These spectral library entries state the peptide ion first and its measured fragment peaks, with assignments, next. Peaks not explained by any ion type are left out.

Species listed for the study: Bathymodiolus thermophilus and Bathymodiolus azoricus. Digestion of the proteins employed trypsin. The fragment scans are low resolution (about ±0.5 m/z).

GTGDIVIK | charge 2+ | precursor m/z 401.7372
131.08:2 (a2)
147.12:2 (y1)
159.04:7 (b2)
392.93:100 (prec-H2O^2)
543.32:1 (b6)
638.38:3 (b7-H2O)
644.44:39 (y6)
645.42:8 (y6 13C)
656.38:4 (b7)
Posterior probability: 99%

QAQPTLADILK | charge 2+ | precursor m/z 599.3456
311.25:7 (b3-NH3)
328.30:4 (b3)
436.08:10 (y8^2)
488.36:3 (y4)
489.36:1 (y4 13C)
500.04:3 (y9^2)
559.40:10 (y5)
560.49:2 (y5 13C)
590.55:100 (prec-H2O^2)
672.54:3 (y6)
773.43:2 (y7)
870.60:31 (y8)
871.58:13 (y8 13C)
998.67:3 (y9)
999.69:2 (y9 13C)
Posterior probability: 99%

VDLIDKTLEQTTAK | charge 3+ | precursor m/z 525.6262
187.10:3 (a2)
215.13:8 (b2)
328.29:6 (b3)
423.36:4 (b4-H2O)
441.31:4 (b4)
454.60:9 (y12^3)
510.51:3 (y9^2)
548.31:3 (y5)
568.03:39 (y10^2)
624.57:41 (y11^2)
677.43:7 (y6)
678.45:1 (y6 13C)
681.13:100 (y12^2)
738.67:28 (y13^2)
Posterior probability: 99%